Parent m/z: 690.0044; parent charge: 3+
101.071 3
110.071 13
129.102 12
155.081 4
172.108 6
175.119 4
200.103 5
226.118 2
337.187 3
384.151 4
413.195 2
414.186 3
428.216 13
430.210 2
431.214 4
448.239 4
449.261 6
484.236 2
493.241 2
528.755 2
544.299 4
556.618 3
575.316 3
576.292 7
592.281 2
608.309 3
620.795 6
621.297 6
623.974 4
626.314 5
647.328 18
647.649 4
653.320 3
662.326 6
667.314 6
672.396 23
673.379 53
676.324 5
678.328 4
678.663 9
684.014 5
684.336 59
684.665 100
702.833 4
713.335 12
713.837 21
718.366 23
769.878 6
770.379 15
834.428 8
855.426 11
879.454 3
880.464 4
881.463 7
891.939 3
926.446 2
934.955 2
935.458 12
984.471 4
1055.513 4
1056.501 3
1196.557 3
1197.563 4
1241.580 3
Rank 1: QASDKLGQGGAAEHAAQAVCR [99%]
Modified residues: none
Calculated mass: 2066.9916 Da
Precursor error: -0.1 ppm
Matched intensity: 33%
Backbone bonds with an ion: 12 of 20
Protein: Lipid-A-disaccharide synthase (Amuc_2052, B2UP91)
Location: 352-372
Interpreted peaks: 718.37 is y7; 713.84 is y15^2+i; 647.33 is y6; 110.07 is immonium H; 428.22 is y8^2; 713.34 is y15^2; 855.43 is y8; 576.29 is y5; 667.31 is b14-NH3^2; 621.30 is y13^2+i; 620.80 is y13^2; 769.88 is y16^2; 172.11 is a2; 200.10 is b2; 626.31 is b6-NH3; 384.15 is b4-H2O; 1197.56 is b13-NH3+i; 984.47 is y9; 175.12 is y1; 702.83 is b15-NH3^2; 1055.51 is y10; 1196.56 is b13-NH3; 101.07 is a1; 926.45 is y19-NH3^2; 592.28 is y12^2; 934.96 is y19^2

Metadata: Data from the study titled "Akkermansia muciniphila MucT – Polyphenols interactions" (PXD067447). Sample organism: Akkermansia muciniphila ATCC BAA-835. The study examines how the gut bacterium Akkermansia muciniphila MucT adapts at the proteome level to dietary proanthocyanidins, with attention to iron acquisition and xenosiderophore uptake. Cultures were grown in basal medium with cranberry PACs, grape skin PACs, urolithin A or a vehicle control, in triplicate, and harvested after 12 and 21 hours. Recorded for this sample: strain: MucT (ATCC BAA-835); material: cells; medium: basal medium; treatment: vehicle control; time: 21 h. Proteins were digested with trypsin. The peptide ions were fragmented by HCD; the mass spectrometer was Orbitrap Exploris 480.